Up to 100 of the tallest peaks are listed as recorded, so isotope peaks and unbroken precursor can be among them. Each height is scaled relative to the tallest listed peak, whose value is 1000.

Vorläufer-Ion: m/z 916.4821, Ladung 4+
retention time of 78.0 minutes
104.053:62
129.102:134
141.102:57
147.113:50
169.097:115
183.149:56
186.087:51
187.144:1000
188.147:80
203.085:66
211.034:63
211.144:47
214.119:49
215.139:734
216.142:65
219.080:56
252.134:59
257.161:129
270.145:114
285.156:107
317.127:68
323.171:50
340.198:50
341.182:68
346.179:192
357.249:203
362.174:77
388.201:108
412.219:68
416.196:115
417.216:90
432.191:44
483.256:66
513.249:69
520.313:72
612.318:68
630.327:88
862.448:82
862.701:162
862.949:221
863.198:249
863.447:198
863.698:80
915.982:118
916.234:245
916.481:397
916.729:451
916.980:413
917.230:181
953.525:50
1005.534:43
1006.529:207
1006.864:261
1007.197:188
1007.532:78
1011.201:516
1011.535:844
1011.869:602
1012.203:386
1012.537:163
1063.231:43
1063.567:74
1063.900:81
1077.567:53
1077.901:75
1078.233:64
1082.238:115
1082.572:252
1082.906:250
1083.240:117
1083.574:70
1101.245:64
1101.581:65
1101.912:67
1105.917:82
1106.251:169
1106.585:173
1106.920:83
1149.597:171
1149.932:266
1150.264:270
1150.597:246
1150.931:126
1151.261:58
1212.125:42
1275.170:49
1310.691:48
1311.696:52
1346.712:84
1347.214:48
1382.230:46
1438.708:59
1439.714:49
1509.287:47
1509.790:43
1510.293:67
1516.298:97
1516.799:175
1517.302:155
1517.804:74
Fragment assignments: y1 +K (147.113) | y3 +PI (357.249) | y4 +Y (520.313) | y33++++ (862.949) | b2 +TI (215.139) | b3 +M (346.179) | b4 +A (417.216) | b7 +GGV (630.327) | y1-H2O (129.102) | b6-H2O (513.249) | b7-H2O (612.318) | a2 (187.144) | parent++++ (916.481) | internal AGG (186.087) | internal GGV (214.119) | internal GVP[Oxidation] (270.145) | internal AGGV (285.156) | internal MAGG (317.127) | internal DKP (341.182) | imm M (104.053) | a2 isotope (188.147) | b2 isotope (216.142) | y33++++ isotope (863.198) | y33++++ 2nd isotope (863.447) | y33++++ 3rd isotope (863.698) | parent++++ isotope (916.729) | parent++++ 2nd isotope (916.980) | parent++++ 3rd isotope (917.230)
Call: TIMAGGVP[Oxidation]ATAAALDTVTDKPLKPDSDETFIYPIK
Match confidence: 0.75
Other possibilities: TIMAGGVPATAAALDTVTDKP[Oxidation]LKPDSDETFIYPIK, probability 0.10
Same sequence; the site is what is uncertain.
Protein's organism: Bacillus subtilis

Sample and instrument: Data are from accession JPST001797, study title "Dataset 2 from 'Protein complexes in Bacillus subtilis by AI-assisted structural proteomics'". In terms of species, the sample is from Bacillus subtilis subsp. subtilis str. 168. Whole-cell crosslinking mass spectrometry maps protein-protein interactions in Bacillus subtilis. Cells were crosslinked in suspension with the cleavable crosslinker DSSO, lysed, and this dataset covers the cell debris (insoluble) proteome, digested, enriched and fractionated by strong cation exchange and peptide size exclusion chromatography. Interactions were used to validate AlphaFold-Multimer structural models. Sample conditions: strain: 168; material: cell debris (insoluble fraction); treatment: in-cell crosslinking with DSSO; fraction: SCX 6. Proteolysis: trypsin. The instrument was Q Exactive HF.